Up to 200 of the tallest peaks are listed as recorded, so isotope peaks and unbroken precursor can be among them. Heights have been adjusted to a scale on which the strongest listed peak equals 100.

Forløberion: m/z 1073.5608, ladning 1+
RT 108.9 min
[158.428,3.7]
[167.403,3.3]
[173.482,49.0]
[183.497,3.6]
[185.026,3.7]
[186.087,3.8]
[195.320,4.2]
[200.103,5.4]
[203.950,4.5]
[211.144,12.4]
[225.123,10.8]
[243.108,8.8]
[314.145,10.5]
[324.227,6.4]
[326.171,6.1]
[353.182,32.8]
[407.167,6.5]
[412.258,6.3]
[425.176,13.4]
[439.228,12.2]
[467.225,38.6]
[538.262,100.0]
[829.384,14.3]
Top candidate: [Gln->pyro-Glu]-QIQNAQYLL - 0.98
Modified residues: cyclisation to pyroglutamate on the N-terminus; Theoretical neutral mass: 1072.5553 Da; Precursor mass error: -1.7 ppm; Explained intensity: 66%; Residues whose order the peaks leave open: Q1-I2, Q6-Y7
Peak annotations:
ion	m/z
b2	225.123
b3	353.182
b4	467.225
b5	538.262
b7	829.384
a4	439.228
int. NA	186.087
int. AQ	200.103
int. QN	243.108
int. QNA	314.145

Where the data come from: Derived from Homo sapiens. Recorded for this sample: run type: fraction series; strain: SK-N-MC expressing HLA-A*02:01; material: cells; health: Ewing sarcoma; treatment: untreated; extract: HLA class I peptides (bb7.2 immunoprecipitation); fraction: 10. Take into account that no protease digestion was applied to these peptides. The instrument used was Orbitrap Fusion.